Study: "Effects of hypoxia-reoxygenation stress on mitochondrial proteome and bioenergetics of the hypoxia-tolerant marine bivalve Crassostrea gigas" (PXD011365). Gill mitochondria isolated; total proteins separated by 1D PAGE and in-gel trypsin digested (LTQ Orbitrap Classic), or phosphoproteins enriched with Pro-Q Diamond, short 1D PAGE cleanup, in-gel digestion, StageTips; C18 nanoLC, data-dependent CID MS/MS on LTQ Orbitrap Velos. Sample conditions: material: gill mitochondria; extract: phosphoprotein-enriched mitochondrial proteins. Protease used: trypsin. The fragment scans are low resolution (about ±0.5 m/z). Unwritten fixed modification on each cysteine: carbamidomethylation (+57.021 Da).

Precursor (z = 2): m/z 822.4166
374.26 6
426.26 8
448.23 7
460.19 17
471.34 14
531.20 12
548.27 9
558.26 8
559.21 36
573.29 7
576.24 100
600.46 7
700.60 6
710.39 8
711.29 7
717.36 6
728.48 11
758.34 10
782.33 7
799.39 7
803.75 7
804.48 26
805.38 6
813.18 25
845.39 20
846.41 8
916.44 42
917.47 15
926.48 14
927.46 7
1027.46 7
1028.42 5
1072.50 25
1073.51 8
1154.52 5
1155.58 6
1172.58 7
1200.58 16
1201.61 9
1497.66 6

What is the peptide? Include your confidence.
NETVQGVASNAAQGAVK (prob. 90%)

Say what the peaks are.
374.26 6 y4+
426.26 8 b4-H2O+
448.23 7 ?
460.19 17 ?
471.34 14 ?
531.20 12 ?
548.27 9 ?
558.26 8 ?
559.21 36 ?
573.29 7 y6+
576.24 100 ?
600.46 7 ?
700.60 6 ?
710.39 8 b7-H2O+
711.29 7 ?
717.36 6 ?
728.48 11 b7+
758.34 10 y8+
782.33 7 b8-NH3+
799.39 7 b8+
803.75 7 ?
804.48 26 ?
805.38 6 ?
813.18 25 prec-H2O++
845.39 20 y9+
846.41 8 y9+ isotope
916.44 42 y10+
917.47 15 y10+ isotope
926.48 14 ?
927.46 7 ?
1027.46 7 ?
1028.42 5 ?
1072.50 25 y12+
1073.51 8 y12+ isotope
1154.52 5 ?
1155.58 6 ?
1172.58 7 ?
1200.58 16 y13+
1201.61 9 y13+ isotope
1497.66 6 b16+